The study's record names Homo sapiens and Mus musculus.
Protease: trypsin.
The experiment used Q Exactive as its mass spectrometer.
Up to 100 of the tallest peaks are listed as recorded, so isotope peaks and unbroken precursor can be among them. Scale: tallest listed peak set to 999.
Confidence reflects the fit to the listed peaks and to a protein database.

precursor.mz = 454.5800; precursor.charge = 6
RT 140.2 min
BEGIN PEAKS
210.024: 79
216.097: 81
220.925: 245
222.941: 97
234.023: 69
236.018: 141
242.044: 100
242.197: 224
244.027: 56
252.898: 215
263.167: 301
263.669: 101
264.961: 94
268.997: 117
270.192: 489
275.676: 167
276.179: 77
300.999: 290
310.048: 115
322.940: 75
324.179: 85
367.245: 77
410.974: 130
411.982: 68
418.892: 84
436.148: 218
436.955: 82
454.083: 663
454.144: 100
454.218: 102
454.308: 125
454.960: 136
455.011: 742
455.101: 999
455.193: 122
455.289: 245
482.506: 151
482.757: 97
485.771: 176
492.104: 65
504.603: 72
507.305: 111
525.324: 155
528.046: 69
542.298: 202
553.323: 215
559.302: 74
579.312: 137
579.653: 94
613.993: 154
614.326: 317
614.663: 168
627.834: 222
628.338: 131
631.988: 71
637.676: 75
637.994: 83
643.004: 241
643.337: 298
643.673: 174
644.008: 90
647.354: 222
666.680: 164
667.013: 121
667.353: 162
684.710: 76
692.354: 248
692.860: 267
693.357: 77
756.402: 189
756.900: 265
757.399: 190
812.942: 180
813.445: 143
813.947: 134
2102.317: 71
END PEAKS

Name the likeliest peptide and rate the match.
RIPWTAASSQLKEHFAQFGHVRR
Confidence in the match: 0.99

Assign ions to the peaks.
485.77 = y(8)^2+; 324.18 = y(8)^3+; 559.30 = y(9)^2+; 627.83 = y(10)^2+; 418.89 = y(10)^3+; 692.35 = y(11)^2+; 756.40 = y(12)^2+; 504.60 = y(12)^3+; 812.94 = y(13)^2+; 542.30 = y(13)^3+; 613.99 = y(15)^3+; 643.00 = y(16)^3+; 666.68 = y(17)^3+; 270.19 = b(2); 367.25 = b(3); 553.32 = b(4); 242.20 = a(2); 525.32 = a(4); 614.33 = y(15)^3+ isotope; 614.66 = y(15)^3+ 2nd isotope; 628.34 = y(10)^2+ isotope; 643.34 = y(16)^3+ isotope; 643.67 = y(16)^3+ 2nd isotope; 644.01 = y(16)^3+ 3rd isotope; 667.01 = y(17)^3+ isotope; 667.35 = y(17)^3+ 2nd isotope; 692.86 = y(11)^2+ isotope; 693.36 = y(11)^2+ 2nd isotope; 756.90 = y(12)^2+ isotope; 757.40 = y(12)^2+ 2nd isotope; 813.45 = y(13)^2+ isotope; 813.95 = y(13)^2+ 2nd isotope

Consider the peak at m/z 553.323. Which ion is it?
m/z 553.323: b(4), the first 4 residues (RIPW), charge 1+.